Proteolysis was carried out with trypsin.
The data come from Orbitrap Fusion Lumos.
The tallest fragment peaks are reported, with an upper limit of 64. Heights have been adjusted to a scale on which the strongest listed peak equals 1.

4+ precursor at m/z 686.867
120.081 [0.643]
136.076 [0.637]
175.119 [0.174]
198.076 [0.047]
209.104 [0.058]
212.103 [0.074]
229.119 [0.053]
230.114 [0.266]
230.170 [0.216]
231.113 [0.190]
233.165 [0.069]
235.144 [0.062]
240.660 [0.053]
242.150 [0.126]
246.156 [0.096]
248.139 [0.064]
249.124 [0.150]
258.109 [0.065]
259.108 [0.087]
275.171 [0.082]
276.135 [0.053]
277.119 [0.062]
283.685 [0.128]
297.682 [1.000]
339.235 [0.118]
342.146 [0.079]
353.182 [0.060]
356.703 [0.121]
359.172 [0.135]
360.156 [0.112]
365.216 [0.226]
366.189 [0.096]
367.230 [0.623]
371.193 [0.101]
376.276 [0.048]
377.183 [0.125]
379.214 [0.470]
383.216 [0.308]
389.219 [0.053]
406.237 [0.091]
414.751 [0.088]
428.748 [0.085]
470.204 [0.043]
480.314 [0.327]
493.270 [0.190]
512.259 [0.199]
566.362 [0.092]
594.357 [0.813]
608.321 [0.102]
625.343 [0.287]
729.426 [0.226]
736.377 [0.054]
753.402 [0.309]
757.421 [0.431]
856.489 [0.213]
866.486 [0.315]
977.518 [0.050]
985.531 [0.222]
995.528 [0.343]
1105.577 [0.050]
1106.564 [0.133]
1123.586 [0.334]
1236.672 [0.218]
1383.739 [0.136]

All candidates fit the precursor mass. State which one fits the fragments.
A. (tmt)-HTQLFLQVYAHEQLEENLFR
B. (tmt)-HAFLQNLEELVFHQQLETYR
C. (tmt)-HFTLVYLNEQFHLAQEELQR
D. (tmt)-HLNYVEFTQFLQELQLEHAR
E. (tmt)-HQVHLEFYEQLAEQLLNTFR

(tmt)-HLNYVEFTQFLQELQLEHAR, option D.

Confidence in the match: 99%
Explained peaks: F immonium = 120.081; Y immonium = 136.076; y1 = 175.119; int. HA = 209.104; int. TQ-H2O = 212.103; int. VE = 229.119; int. TQ = 230.114; cleaved tag = 230.170; int. FT-H2O = 231.113; b2(2+) = 240.660; int. LQ = 242.150; y2 = 246.156; int. QF-CO = 248.139; int. FT = 249.124; int. QE = 258.109; int. EF-H2O = 259.108; int. QF = 276.135; int. EF = 277.119; b3(2+) = 297.682; a1 = 339.235; int. LQE-H2O = 353.182; y3-NH3 = 366.189; b1 = 367.230; int. LQE = 371.193; int. NYV = 377.183; b4(2+) = 379.214; y3 = 383.216; int. QFL = 389.219; b5(2+) = 428.748; b2 = 480.314; b6(2+) = 493.270; y4 = 512.259; a3 = 566.362; b3 = 594.357; y5-NH3 = 608.321; y5 = 625.343; a4 = 729.426; y6-NH3 = 736.377; y6 = 753.402; b4 = 757.421; b5 = 856.489; y7 = 866.486; y8-H2O = 977.518; b6 = 985.531; y8 = 995.528; y9-H2O = 1105.577; y9-NH3 = 1106.564; y9 = 1123.586; y10 = 1236.672; y11 = 1383.739